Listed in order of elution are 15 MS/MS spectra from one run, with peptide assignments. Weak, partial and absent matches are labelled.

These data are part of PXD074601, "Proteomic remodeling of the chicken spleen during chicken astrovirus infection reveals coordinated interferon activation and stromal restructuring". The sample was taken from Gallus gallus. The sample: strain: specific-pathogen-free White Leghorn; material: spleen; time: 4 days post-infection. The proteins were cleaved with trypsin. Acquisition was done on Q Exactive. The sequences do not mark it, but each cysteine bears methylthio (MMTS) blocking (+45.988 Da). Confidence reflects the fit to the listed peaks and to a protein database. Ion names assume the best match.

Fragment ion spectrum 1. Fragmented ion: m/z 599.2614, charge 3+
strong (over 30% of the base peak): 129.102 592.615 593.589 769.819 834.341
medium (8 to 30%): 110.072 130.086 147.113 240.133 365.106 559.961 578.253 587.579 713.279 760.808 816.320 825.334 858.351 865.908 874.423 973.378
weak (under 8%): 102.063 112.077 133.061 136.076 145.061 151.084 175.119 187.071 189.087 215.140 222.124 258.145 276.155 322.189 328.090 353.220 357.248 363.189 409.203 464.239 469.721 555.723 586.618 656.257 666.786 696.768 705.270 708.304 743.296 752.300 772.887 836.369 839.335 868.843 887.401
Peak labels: 147.113 is y1; 276.155 is y2; 363.189 is y3; 464.239 is y4; 708.304 is y6; 836.369 is y8; 973.378 is y9; 555.723 is y10(2+); 656.257 is y12(2+); 713.279 is y13(2+); 769.819 is y14(2+); 834.341 is y15(2+); 258.145 is b2; 666.786 is b12(2+); 760.808 is b14(2+); 825.334 is b15(2+); 129.102 is y1-18; 130.086 is y1-17; 240.133 is b2-18; 353.220 is b3-18; 752.300 is b14-17(2+); 816.320 is b15-18(2+); 593.589 is parent-17(3+); 187.071 is int(AD); 189.087 is int(TS); 110.072 is imm(H)
Candidate: KELNSNHDGADETSEK with a sodium ion in place of a proton (+21.982 Da) (unlocalised)
Estimated probability: 90%

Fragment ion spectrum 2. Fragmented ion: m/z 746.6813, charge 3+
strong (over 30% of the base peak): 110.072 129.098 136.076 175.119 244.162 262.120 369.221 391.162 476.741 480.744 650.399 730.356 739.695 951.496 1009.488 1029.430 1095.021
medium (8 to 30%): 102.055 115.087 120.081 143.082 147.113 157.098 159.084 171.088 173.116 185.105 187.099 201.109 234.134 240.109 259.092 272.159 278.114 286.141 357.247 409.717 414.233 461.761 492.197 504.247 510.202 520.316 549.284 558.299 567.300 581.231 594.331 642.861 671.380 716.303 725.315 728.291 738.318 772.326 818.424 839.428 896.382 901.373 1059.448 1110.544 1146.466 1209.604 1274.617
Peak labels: 147.113 is y1; 414.233 is y4; 839.428 is y9; 476.741 is y10(2+); 1009.488 is y11; 1110.544 is y12; 1209.604 is y13; 772.326 is b7; 901.373 is b8; 1029.430 is b9; 102.055 is imm(E); 110.072 is imm(H)
Candidate: HTDSMSLEQVTGP(ox)P(ox)GPTGPP(ox)GK
Estimated probability: 35%

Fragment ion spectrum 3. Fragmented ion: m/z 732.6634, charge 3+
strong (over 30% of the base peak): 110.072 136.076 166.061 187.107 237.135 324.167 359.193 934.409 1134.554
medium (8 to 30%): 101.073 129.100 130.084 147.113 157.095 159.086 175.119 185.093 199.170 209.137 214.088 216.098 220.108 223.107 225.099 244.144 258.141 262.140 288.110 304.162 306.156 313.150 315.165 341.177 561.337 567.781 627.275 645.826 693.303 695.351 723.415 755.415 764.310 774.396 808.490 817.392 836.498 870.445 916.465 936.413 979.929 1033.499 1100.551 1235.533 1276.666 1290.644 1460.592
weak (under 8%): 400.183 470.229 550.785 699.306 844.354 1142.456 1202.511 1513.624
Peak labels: 147.113 is y1; 262.140 is y2; 359.193 is y3; 817.392 is y7; 916.465 is y8; 1202.511 is y10; 1460.592 is y12; 936.413 is y17(2+); 979.929 is y18(2+); 699.306 is y19(3+); 237.135 is b2; 324.167 is b3; 1142.456 is b11; 130.084 is y1-17; 341.177 is y3-18; 470.229 is y4-18; 306.156 is b3-18; 209.137 is a2; 216.098 is int(SGA); 313.150 is int(PSGA); 315.165 is int(SGAV); 110.072 is imm(H)
Candidate: VHSPSGAVEECHVSELEPDK isolated at M+1
Estimated probability: 99%
Formula: C91H143N25O34S2 | Monoisotopic mass: 2193.9671 Da | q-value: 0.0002 | Residues the ladder does not order: P4-V8, S14-E17

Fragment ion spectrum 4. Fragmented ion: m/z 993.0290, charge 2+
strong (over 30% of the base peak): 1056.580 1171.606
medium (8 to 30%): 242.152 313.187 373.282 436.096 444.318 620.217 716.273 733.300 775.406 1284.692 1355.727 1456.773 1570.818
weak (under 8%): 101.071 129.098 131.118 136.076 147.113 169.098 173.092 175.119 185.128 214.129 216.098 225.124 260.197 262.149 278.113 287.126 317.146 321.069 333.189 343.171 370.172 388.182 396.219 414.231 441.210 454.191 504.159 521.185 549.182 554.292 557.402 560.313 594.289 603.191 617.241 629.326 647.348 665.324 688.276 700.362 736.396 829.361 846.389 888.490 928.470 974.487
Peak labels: 175.119 is y1; 262.149 is y2; 333.189 is y3; 560.313 is y6; 647.348 is y7; 775.406 is y9; 888.490 is y10; 1056.580 is y12; 1171.606 is y13; 1284.692 is y14; 1355.727 is y15; 1456.773 is y16; 1570.818 is y17; 242.152 is b2; 313.187 is b3; 414.231 is b4; 629.326 is b6; 700.362 is b7; 928.470 is b9; 225.124 is b2-17; 169.098 is int(PA); 173.092 is int(AT); 185.128 is int(AI); 216.098 is int(TN); 317.146 is int(TNT); 388.182 is int(ATNT); 101.071 is imm(Q)
Candidate: LQATNTAIDPALGASGAVASR isolated at M+1
Estimated probability: 99%
Formula: C83H142N26O30 | Monoisotopic mass: 1983.0385 Da | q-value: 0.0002 | Residues the ladder does not order: L1-Q2, P10-A11, G13-A14, G16-V18

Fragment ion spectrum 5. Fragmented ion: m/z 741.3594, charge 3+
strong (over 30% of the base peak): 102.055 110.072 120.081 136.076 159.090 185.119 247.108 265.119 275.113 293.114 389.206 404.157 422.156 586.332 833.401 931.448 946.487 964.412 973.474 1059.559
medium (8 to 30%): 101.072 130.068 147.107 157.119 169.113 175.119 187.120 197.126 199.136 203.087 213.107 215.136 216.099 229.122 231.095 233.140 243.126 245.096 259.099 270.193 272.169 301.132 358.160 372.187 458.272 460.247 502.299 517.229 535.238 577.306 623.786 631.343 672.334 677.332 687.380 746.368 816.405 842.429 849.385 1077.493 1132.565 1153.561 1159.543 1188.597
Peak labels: 175.119 is y1; 458.272 is y4; 586.332 is y6; 687.380 is y7; 931.448 is y9; 623.786 is y11(2+); 270.193 is b2; 973.474 is b8; 1159.543 is b9; 102.055 is imm(E); 120.081 is imm(F); 159.090 is imm(W)
Candidate: RIPFTEDNWEDETGAPVSR isolated at M+3
Estimated probability: 90%
Formula: C96H143N27O34 | Monoisotopic mass: 2218.0291 Da | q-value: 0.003 | Residues the ladder does not order: R1-I2, P3-N8, D11-E12, G14-A15, P16-S18

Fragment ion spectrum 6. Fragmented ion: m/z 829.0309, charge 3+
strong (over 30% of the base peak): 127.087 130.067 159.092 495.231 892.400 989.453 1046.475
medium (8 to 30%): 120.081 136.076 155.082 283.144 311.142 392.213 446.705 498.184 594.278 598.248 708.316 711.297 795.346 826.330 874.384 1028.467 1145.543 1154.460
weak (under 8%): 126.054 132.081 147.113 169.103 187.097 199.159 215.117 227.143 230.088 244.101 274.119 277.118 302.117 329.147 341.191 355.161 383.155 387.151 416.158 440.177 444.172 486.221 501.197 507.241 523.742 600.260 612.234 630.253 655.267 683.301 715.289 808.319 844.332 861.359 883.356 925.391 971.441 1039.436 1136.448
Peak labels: 147.113 is y1; 392.213 is y4; 507.241 is y5; 594.278 is y6; 708.316 is y7; 795.346 is y8; 892.400 is y9; 446.705 is y9(2+); 989.453 is y10; 495.231 is y10(2+); 1046.475 is y11; 523.742 is y11(2+); 1145.543 is y12; 311.142 is b2; 440.177 is b3; 612.234 is b5; 711.297 is b6; 826.330 is b7; 925.391 is b8; 1039.436 is b9; 1154.460 is b10; 159.092 is y3-18(2+); 874.384 is y9-18; 971.441 is y10-18; 486.221 is y10-18(2+); 1028.467 is y11-18; 808.319 is b7-18; 1136.448 is b10-18; 283.144 is a2; 683.301 is a6; 127.087 is int(GP-28); 155.082 is int(GP); 277.118 is int(FE); 329.147 is int(DVN); 387.151 is int(N(deam)GVD); 416.158 is int(NDW); 444.172 is int(DVND); 501.197 is int(PSNSD); 598.248 is int(PPSNSD); 120.081 is imm(F); 136.076 is imm(Y)
Candidate: YFEN(deam)GVDVNDWVGPPSNSDGSTK
Estimated probability: 95%
Formula: C108H153N27O41 | Monoisotopic mass: 2484.0717 Da | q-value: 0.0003 | Residues the ladder does not order: Y1-F2, N4-G5, G20-T22

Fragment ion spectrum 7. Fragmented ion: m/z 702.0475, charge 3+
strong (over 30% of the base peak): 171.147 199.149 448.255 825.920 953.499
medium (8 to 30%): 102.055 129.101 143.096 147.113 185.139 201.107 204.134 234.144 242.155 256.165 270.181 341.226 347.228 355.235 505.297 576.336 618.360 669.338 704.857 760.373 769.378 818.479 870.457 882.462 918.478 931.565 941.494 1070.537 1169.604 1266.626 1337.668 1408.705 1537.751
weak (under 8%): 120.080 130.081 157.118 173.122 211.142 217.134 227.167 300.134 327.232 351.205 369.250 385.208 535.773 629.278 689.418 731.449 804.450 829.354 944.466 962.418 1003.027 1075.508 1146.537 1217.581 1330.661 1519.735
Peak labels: 147.113 is y1; 234.144 is y2; 347.228 is y3; 505.297 is y5; 576.336 is y6; 689.418 is y7; 804.450 is y8; 1266.626 is y12; 1337.668 is y13; 669.338 is y13(2+); 1408.705 is y14; 704.857 is y14(2+); 1537.751 is y15; 769.378 is y15(2+); 825.920 is y16(2+); 882.462 is y17(2+); 953.499 is y19(2+); 1003.027 is y20(2+); 270.181 is b3; 129.101 is y1-18; 1519.735 is y15-18; 760.373 is y15-18(2+); 870.457 is b18-18(2+); 171.147 is a2; 256.165 is int(AAL); 355.235 is int(VAAL); 369.250 is int(AALI); 385.208 is int(IEAA); 102.055 is imm(E)
Candidate: VVAALIEAAN(-nh3)HIDDIAGTLSK
Estimated probability: 75%

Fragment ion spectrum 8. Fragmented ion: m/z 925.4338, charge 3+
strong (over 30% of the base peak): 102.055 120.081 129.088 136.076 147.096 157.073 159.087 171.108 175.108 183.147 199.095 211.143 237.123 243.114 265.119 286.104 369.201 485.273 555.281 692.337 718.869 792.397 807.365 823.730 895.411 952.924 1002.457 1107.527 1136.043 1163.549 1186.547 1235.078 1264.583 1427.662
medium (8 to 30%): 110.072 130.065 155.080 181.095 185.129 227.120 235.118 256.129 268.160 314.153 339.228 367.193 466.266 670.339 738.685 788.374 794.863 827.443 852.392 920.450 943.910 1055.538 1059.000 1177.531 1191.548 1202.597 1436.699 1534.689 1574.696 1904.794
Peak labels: 369.201 is y3; 555.281 is y4; 692.337 is y5; 807.365 is y6; 920.450 is y7; 1163.549 is y9; 1264.583 is y10; 1427.662 is y11; 852.392 is y13(2+); 952.924 is y15(2+); 1002.457 is y16(2+); 1059.000 is y17(2+); 1107.527 is y18(2+); 1136.043 is y19(2+); 1186.547 is y20(2+); 1235.078 is y21(2+); 823.730 is y21(3+); 943.910 is y15-18(2+); 286.104 is b3-18; 155.080 is int(GP); 183.147 is int(PL-28); 211.143 is int(PL); 237.123 is int(YT-28); 256.129 is int(PTG); 265.119 is int(YT); 466.266 is int(PTGPL); 102.055 is imm(E); 110.072 is imm(H); 120.081 is imm(F); 136.076 is imm(Y)
Candidate: SSEPTGPLVNSEFYTGWLDHWGHR isolated at M+2
Estimated probability: 99%
Formula: C126H174N34O38 | Monoisotopic mass: 2771.2728 Da | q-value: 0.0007 | Residues the ladder does not order: S1-E3, N10-S11, E12-F13, G16-W17, G22-R24

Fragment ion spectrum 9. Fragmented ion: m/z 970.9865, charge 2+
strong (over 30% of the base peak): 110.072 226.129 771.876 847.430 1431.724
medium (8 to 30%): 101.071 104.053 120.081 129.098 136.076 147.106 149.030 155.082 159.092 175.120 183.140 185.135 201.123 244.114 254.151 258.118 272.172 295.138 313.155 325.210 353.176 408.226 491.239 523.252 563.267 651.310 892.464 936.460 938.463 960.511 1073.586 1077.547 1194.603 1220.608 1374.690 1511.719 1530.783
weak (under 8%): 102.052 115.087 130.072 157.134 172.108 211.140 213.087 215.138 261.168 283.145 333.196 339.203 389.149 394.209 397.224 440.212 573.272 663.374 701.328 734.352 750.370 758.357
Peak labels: 408.226 is y3; 523.252 is y4; 651.310 is y6; 750.370 is y7; 847.430 is y8; 960.511 is y9; 1073.586 is y10; 573.272 is b5; 157.134 is a2; 254.151 is int(PVG); 389.149 is int(MQE); 440.212 is int(PVGAD); 101.071 is imm(Q); 104.053 is imm(M); 120.081 is imm(F)
Candidate: LAMQEFM(ox)ILPVGADNFK isolated at M+1
Estimated probability: 95%
Formula: C88H138N20O25S2 | Monoisotopic mass: 1938.9583 Da | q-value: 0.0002 | Residues the ladder does not order: L1-E5, F6-M7, G12-A13, N15-K17

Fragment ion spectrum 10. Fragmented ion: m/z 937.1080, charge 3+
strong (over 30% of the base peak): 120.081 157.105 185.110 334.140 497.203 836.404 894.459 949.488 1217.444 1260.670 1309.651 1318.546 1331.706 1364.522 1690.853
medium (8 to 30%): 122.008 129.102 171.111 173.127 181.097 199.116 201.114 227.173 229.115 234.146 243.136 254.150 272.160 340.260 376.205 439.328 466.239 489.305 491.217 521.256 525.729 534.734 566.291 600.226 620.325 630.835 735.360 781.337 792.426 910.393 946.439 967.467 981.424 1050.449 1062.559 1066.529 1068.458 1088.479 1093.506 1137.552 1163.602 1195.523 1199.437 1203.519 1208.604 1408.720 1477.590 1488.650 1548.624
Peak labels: 234.146 is y2; 521.256 is y5; 620.325 is y6; 735.360 is y7; 836.404 is y8; 949.488 is y9; 1062.559 is y10; 1163.602 is y11; 1260.670 is y12; 630.835 is y12(2+); 1331.706 is y13; 781.337 is b8; 910.393 is b9; 981.424 is b10; 491.217 is b10(2+); 1068.458 is b11; 534.734 is b11(2+); 1217.444 is b12; 1364.522 is b13; 1477.590 is b14; 1548.624 is b15; 129.102 is y1-18; 466.239 is y9-18(2+); 1050.449 is b11-18; 525.729 is b11-18(2+); 1199.437 is b12-18; 600.226 is b12-18(2+); 227.173 is int(IL); 120.081 is imm(F)
Candidate: IAHGGETDEASCFIAPTILTDVSAESK isolated at M+1
Estimated probability: 99%
Formula: C119H190N30O44S2 | Monoisotopic mass: 2807.2994 Da | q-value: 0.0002 | Residues the ladder does not order: I1-D8, S23-E25, S26-K27

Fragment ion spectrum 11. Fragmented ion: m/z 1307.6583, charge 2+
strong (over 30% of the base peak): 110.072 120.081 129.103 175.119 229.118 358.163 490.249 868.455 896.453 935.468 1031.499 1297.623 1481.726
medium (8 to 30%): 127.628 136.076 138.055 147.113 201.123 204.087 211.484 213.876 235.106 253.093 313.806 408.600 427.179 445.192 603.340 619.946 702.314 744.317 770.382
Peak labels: 147.113 is y1; 490.249 is y4; 603.340 is y5; 868.455 is y7; 1031.499 is y8; 1481.726 is y12; 229.118 is b2; 358.163 is b3; 445.192 is b4; 129.103 is y1-18; 427.179 is b4-18; 201.123 is a2; 1297.623 is parent-18(2+); 235.106 is int(SF); 253.093 is int(HD); 110.072 is imm(H); 120.081 is imm(F); 136.076 is imm(Y)
Candidate: VEESFNLQAIHDVVYHQLDLDK isolated at M+2
Estimated probability: 90%
Formula: C117H178N30O38 | Monoisotopic mass: 2611.2918 Da | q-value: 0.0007 | Residues the ladder does not order: V1-E2, F5-I10, H11-V14, H16-Q17, D19-D21

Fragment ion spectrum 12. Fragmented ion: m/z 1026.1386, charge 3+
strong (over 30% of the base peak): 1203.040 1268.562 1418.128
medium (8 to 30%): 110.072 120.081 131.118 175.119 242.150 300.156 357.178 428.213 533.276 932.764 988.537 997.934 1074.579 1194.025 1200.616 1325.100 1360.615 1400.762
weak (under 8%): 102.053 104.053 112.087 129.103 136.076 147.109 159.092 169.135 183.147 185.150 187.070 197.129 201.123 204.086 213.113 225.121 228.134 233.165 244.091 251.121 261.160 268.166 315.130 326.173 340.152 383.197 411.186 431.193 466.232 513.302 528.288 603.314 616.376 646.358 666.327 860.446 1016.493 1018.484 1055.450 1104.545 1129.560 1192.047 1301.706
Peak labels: 175.119 is y1; 616.376 is y6; 988.537 is y8; 1200.616 is y10; 997.934 is y16(2+); 1055.450 is y17(2+); 1203.040 is y20(2+); 1268.562 is y21(2+); 1325.100 is y22(2+); 1360.615 is y23(2+); 1418.128 is y24(2+); 242.150 is b2; 357.178 is b3; 428.213 is b4; 1194.025 is y20-18(2+); 225.121 is b2-17; 340.152 is b3-17; 411.186 is b4-17; 169.135 is int(PV-28); 187.070 is int(DA); 197.129 is int(PV); 201.123 is int(SL); 244.091 is int(QD); 300.156 is int(DAL); 315.130 is int(QDA); 431.193 is int(DALM); 104.053 is imm(M); 110.072 is imm(H); 112.087 is imm(R-17); 159.092 is imm(W)
Candidate: LQDALMPVVDHEQCTQPDWWGSLAIR, carrying a sodium ion in place of a proton (+21.982 Da) at an undetermined site
Estimated probability: 40%

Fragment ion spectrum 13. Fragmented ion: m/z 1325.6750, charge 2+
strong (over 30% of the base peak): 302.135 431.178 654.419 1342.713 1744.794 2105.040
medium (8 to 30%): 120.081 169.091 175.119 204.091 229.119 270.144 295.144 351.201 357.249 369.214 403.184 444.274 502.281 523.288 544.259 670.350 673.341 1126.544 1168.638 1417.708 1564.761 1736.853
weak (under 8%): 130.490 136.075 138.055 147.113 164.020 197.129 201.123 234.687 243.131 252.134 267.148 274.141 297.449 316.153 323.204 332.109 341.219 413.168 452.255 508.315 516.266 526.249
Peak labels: 147.113 is y1; 357.249 is y3; 444.274 is y4; 654.419 is y6; 1417.708 is y13; 1564.761 is y14; 1736.853 is y16; 2105.040 is y20; 302.135 is b3; 431.178 is b4; 544.259 is b5; 413.168 is b4-18; 526.249 is b5-18; 274.141 is a3; 403.184 is a4; 516.266 is a5; 197.129 is int(VP); 201.123 is int(TV); 229.119 is int(VE); 243.131 is int(EI); 252.134 is int(PAT-18); 270.144 is int(PAT); 369.214 is int(PATV); 508.315 is int(PLSPL); 120.081 is imm(F)
Candidate: SDVEIPATVTAFSFEDDAVPLSPLK isolated at M+2
Estimated probability: 90%
Formula: C120H186N26O41 | Monoisotopic mass: 2647.3269 Da | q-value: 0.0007 | Residues the ladder does not order: S1-V3, P6-V9, T10-A11, S13-V19, P20-L21, P23-L24

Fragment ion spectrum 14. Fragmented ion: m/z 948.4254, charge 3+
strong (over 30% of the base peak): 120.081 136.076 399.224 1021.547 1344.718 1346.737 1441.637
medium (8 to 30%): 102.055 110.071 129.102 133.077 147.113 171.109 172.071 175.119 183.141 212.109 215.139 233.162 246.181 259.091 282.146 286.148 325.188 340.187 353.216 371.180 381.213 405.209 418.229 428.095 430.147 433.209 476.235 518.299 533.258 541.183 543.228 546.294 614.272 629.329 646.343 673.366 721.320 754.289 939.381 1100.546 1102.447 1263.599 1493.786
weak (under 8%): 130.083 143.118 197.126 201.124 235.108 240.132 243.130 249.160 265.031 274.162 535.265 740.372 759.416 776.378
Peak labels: 147.113 is y1; 476.235 is y4; 646.343 is y6; 939.381 is y9; 1102.447 is y10; 1441.637 is y13; 721.320 is y13(2+); 265.031 is b2; 428.095 is b3; 541.183 is b4; 754.289 is b6; 129.102 is y1-18; 340.187 is int(PLE); 399.224 is int(VPTT); 546.294 is int(PTTVF); 102.055 is imm(E); 120.081 is imm(F); 136.076 is imm(Y)
Candidate: CDYINVPTTVFTPLEYGSCGLAEEK isolated at M+2
Estimated probability: 90%
Formula: C124H189N27O41S4 | Monoisotopic mass: 2840.2417 Da | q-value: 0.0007 | Residues the ladder does not order: C1-D2, N5-V6, P7-T12, P13-E15, G17-C19, G20-L21, A22-E24

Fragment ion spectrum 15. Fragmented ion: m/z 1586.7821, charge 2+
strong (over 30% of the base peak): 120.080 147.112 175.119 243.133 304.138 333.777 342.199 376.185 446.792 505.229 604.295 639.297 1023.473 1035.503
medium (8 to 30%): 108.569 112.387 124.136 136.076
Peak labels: 147.112 is y1; 639.297 is y5; 1035.503 is y9; 376.185 is b3; 505.229 is b4; 604.295 is b5; 1023.473 is b9; 243.133 is int(IE); 342.199 is int(IEV); 120.080 is imm(F); 136.076 is imm(Y)
Candidate: DFIEVYGQALIDMLLEATNPEAVCVMLK isolated at M+1
Estimated probability: 90%
Formula: C141H227N31O43S4 | Monoisotopic mass: 3170.5412 Da | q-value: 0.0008 | Residues the ladder does not order: D1-I3, Y6-A9, L10-N19, P20-V23, C24-L27